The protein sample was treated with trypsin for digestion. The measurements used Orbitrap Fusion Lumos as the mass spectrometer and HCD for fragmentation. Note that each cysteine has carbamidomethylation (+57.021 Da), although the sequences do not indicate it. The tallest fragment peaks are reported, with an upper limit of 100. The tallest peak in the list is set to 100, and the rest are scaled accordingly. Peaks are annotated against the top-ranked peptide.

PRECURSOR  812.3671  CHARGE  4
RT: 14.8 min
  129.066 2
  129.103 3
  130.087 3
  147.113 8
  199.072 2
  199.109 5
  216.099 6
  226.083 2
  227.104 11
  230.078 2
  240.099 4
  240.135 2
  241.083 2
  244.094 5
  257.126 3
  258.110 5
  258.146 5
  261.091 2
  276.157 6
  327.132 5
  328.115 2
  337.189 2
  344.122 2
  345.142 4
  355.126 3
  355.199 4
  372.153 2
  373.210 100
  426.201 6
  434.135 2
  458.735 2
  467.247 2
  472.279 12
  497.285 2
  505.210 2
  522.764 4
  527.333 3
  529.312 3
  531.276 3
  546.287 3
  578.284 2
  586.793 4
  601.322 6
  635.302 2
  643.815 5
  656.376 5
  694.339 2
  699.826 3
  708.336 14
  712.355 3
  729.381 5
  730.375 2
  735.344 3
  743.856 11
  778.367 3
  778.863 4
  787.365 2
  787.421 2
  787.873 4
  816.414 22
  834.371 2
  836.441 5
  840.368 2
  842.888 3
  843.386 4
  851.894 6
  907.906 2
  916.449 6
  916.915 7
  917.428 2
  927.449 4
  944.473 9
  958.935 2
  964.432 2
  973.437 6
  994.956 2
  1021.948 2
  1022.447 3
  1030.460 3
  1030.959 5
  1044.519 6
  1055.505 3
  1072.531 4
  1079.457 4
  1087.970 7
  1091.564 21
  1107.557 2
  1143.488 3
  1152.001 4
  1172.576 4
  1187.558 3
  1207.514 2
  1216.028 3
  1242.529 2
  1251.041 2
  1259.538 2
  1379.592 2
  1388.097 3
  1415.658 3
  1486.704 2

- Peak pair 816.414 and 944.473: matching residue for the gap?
  The residue matching the gap of 128.059 is glutamine (Q), residue mass 128.059.

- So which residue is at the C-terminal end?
  Residue: lysine (K).

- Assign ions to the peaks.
  147.113 y1, 276.157 y2, 373.210 y3, 472.279 y4, 601.322 y5, 729.381 y6, 816.414 y7, 944.473 y8, 1072.531 y9, 1187.558 y10, 527.333 b4, 656.376 b5, 787.421 b6, 458.735 b7²⁺, 1044.519 b8, 522.764 b8²⁺, 1172.576 b9, 586.793 b9²⁺, 643.815 b10²⁺, 1415.658 b11, 708.336 b11²⁺, 1486.704 b12, 743.856 b12²⁺, 787.365 b13²⁺, 851.894 b14²⁺, 973.437 b16²⁺, 1030.460 b17²⁺, 1087.970 b18²⁺, 1152.001 b19²⁺, 1216.028 b20²⁺, 1259.538 b21²⁺, 1388.097 b23²⁺, 129.103 y1-H2O, 130.087 y1-NH3, 258.146 y2-H2O, 355.199 y3-H2O, 712.355 y6-NH3, 927.449 y8-NH3, 1055.505 y9-NH3, 578.284 b9-NH3²⁺, 635.302 b10-NH3²⁺, 699.826 b11-NH3²⁺, 735.344 b12-NH3²⁺, 778.367 b13-H2O²⁺, 778.863 b13-NH3²⁺, 842.888 b14-H2O²⁺, 843.386 b14-NH3²⁺, 907.906 b15-NH3²⁺, 964.432 b16-H2O²⁺, 1021.948 b17-NH3²⁺, 1079.457 b18-NH3²⁺, 1143.488 b19-NH3²⁺, 1207.514 b20-NH3²⁺, 1251.041 b21-NH3²⁺, 1379.592 b23-NH3²⁺, 199.109 internal-PE-CO, 216.099 internal-QS, 226.083 internal-NE-H2O, 227.104 internal-PE, 230.078 internal-ND, 240.099 internal-EQ-H2O, 244.094 internal-NE, 257.126 internal-QQ, 258.110 internal-EQ, 261.091 internal-EM, 327.132 internal-SQE-H2O, 344.122 internal-NND, 345.142 internal-SQE, 372.153 internal-QNE, 1022.447 b17-NH3²⁺+i, 1030.959 b17²⁺+i

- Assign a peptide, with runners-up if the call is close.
  RKELEMEQQNEASEENNDQQSQEVPEK
Conf.: high
Next best: none in contention